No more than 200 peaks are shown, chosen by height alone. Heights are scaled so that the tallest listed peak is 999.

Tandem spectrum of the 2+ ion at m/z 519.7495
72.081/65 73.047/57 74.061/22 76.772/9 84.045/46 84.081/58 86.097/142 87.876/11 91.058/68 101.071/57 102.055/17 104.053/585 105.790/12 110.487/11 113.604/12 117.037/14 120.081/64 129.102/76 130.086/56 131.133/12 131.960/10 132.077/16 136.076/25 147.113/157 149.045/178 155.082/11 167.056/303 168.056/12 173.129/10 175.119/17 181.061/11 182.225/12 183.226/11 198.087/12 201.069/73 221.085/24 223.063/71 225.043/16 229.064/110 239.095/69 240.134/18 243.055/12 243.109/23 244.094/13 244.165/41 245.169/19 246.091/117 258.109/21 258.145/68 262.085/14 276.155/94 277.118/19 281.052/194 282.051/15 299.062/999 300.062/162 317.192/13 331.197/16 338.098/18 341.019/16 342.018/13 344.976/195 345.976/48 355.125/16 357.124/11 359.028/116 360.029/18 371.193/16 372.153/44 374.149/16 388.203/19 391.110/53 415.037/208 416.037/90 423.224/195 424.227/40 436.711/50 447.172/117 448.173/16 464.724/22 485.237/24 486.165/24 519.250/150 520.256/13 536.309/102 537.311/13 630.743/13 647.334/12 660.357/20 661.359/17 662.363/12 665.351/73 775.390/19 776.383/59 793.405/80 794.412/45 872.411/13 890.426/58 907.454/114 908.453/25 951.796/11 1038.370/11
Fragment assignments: y1 147.113, y2 276.155, y3 423.224, y4 536.309, y5 665.351, y6 793.405, y7 907.454, b2 246.091, b3 374.149, y1-H2O 129.102, y1-NH3 130.086, y2-H2O 258.145, y5-H2O 647.334, y6-NH3 776.383, y6-H2O++ 388.203, y7-NH3 890.426, b2-NH3 229.064, b3-NH3 357.124, b4-NH3 486.165, internal QEI 371.193, internal NQE 372.153, internal NQEI 485.237, Imm-E-H2O 84.045, Imm-K-NH3 84.081, Imm-L/I 86.097, Imm-Q 101.071, Imm-E 102.055, Imm-M 104.053, Imm-F 120.081, y3 isotope 424.227, y4 isotope 537.311, y6 isotope 794.412, y7 isotope 908.453
Candidates:
  MNQEIFEK | firm, 99%
Elemental formula: C45H71N11O15S
Precursor mass error: -0.7 ppm
Bond coverage: 7 of 7
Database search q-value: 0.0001
From protein: Acyl carrier protein (acpP, P20804)
Protein positions: 1-8

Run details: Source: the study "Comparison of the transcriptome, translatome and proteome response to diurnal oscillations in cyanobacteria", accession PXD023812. Species sampled: Synechocystis sp. PCC 6803 substr. GT-I. Sample conditions: strain: PCC 6803 substrain GT-I; material: cells; medium: BG-11; setting: turbidostat photobioreactor, artificial day-night light regime, 7% CO2. Enzyme used for proteolysis: trypsin. Instrument used: Q Exactive HF. Fragmentation used: HCD.